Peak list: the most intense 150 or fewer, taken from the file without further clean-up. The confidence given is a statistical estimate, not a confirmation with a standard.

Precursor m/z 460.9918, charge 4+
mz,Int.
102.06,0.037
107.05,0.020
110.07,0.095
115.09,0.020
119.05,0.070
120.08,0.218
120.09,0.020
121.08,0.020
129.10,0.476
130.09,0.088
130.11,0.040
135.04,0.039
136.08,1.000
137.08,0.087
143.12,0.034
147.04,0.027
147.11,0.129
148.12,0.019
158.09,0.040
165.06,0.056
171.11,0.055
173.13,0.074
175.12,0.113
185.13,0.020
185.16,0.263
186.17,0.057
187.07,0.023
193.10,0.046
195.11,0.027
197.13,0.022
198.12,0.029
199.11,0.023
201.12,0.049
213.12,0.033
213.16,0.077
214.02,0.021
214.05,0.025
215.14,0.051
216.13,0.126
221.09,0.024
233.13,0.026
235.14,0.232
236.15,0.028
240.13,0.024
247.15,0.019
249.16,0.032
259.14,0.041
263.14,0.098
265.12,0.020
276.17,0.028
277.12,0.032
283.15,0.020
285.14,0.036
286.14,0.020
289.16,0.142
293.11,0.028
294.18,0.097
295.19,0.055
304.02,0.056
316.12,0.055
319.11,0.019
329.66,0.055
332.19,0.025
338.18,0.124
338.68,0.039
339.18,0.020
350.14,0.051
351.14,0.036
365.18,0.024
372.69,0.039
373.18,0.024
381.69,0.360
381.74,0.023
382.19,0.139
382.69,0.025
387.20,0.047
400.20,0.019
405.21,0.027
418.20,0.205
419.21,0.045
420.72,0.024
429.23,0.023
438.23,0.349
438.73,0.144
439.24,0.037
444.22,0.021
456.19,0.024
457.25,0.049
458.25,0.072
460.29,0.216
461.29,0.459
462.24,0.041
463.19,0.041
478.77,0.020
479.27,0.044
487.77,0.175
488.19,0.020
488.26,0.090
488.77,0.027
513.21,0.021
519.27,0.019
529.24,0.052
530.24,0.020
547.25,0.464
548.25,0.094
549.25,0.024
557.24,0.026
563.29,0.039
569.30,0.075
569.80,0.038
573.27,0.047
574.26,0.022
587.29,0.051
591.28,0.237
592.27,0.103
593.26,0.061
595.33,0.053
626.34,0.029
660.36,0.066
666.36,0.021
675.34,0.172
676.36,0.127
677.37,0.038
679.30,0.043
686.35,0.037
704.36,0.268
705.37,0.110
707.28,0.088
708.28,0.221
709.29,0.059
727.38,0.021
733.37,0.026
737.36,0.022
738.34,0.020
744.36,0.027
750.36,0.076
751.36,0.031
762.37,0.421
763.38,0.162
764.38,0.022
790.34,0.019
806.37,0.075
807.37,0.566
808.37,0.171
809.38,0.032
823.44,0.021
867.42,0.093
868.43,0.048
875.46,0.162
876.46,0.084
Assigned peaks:
- y1, 175.12
- y3, 289.16
- y4, 418.20
- y5, 547.25
- y6, 675.34
- y6^2, 338.18
- y7, 762.37
- y7^2, 381.69
- y8, 875.46
- y8^2, 438.23
- y9^2, 487.77
- y10^2, 569.30
- b2, 276.17
- b3, 405.21
- b5, 591.28
- b6, 704.36
- b7, 867.42
- y1-17, 158.09
- y4-18, 400.20
- y5-18, 529.24
- y5-18^2, 265.12
- y6-17^2, 329.66
- y7-18, 744.36
- y7-18^2, 372.69
- y8-18^2, 429.23
- y9-18^2, 478.77
- b2-17, 259.14
- b3-18, 387.20
- b4-18, 444.22
- b5-18, 573.27
- b6-18, 686.35
- a5, 563.29
- LS-28 internal, 173.13
- VL-28 internal, 185.16
- EG internal, 187.07
- SK-18 internal, 198.12
- LS internal, 201.12
- VL internal, 213.16
- SK internal, 216.13
- YV-28 internal, 235.14
- YV internal, 263.14
- FE internal, 277.12
- EGE internal, 316.12
- imm(E), 102.06
- imm(F), 120.08
- imm(Y), 136.08
- imm(F) 13C, 121.08
- imm(Y) 13C, 137.08
- VL-28 internal 13C, 186.17
- YV-28 internal 13C, 236.15
- y6^2 13C, 338.68
- y6^2 13C2, 339.18
- y7^2 13C, 382.19
- y7^2 13C2, 382.69
- y4 13C, 419.21
- y8^2 13C, 438.73
- y8^2 13C2, 439.24
- y5-18 13C, 530.24
- y5 13C, 548.25
- y5 13C2, 549.25
- y10^2 13C, 569.80
- b6 13C, 705.37
- y7 13C, 763.38
- y7 13C2, 764.38
- b7 13C, 868.43
- y8 13C, 876.46
Suggested sequence: KFEGEIYVLSKEEGGR
Probability: 0.99
Mods: none; Molecular formula: C82H129N21O27; Precursor mass error: +0.8 ppm; Cleavages seen: 12 of 15; Protein's organism: Helicobacter cinaedi; Observed mass: 1839.938 Da

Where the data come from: The sample was taken from Helicobacter cinaedi CCUG 18818 = ATCC BAA-847. Enzyme used for proteolysis: trypsin. Measured on Q Exactive HF.